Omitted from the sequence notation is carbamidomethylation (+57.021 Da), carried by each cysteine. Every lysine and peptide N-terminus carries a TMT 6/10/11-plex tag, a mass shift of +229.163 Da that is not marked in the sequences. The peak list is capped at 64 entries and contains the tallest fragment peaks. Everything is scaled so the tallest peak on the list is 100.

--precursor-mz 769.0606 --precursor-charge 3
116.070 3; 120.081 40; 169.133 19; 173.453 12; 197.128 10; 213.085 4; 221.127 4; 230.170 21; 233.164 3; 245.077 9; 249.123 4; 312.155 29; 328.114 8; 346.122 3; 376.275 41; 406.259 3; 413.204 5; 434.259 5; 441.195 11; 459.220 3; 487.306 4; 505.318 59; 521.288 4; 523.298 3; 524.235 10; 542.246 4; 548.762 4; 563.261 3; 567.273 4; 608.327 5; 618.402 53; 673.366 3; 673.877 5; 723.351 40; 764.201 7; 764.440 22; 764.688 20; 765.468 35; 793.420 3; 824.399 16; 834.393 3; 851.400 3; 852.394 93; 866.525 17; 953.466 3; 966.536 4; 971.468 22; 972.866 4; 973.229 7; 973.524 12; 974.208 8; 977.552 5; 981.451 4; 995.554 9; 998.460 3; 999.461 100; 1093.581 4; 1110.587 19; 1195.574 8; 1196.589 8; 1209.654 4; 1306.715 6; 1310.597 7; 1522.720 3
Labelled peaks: 376.275 y1; 505.318 y2; 618.402 y3; 765.468 y4; 866.525 y5; 995.554 y6; 1110.587 y7; 1209.654 y8; 1306.715 y9; 434.259 b2; 521.288 b3; 608.327 b4; 723.351 b5; 852.394 b6; 999.461 b7; 1195.574 b9; 1310.597 b10; 487.306 y2-H2O; 977.552 y6-H2O; 834.393 b6-H2O; 981.451 b7-H2O; 406.259 a2; 824.399 a6; 971.468 a7; 169.133 int(PV-CO); 197.128 int(PV); 221.127 int(TF-CO); 245.077 int(DE); 249.123 int(TF); 312.155 int(PVD); 328.114 int(DET-H2O); 346.122 int(DET); 441.195 int(PVDE); 459.220 int(FPVD); 542.246 int(PVDET); 120.081 F immonium; 230.170 tag ion
ID: GFSSDEFPVDETFLEK
How sure: 99%
Elemental formula: C100[13C]8H159N19[15N]2O34
Theoretical neutral mass: 2304.1567 Da
Precursor mass error: +1.4 ppm
Intensity explained: 81%
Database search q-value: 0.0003
Measured neutral mass: 2304.160 Da
Residues whose order the peaks leave open: G1-F2

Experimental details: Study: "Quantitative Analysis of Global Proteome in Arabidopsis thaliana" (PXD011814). Species sampled: Arabidopsis thaliana. Liquid nitrogen grinding, urea lysis, TCA precipitation, trypsin digestion, TMT 6-plex labelling, high pH RP-HPLC into 18 fractions, nanoLC-MS/MS on Q Exactive with EASY-nLC 1000. The sample: material: seedling. Digestion: trypsin. How were the spectra acquired? On Q Exactive, using HCD.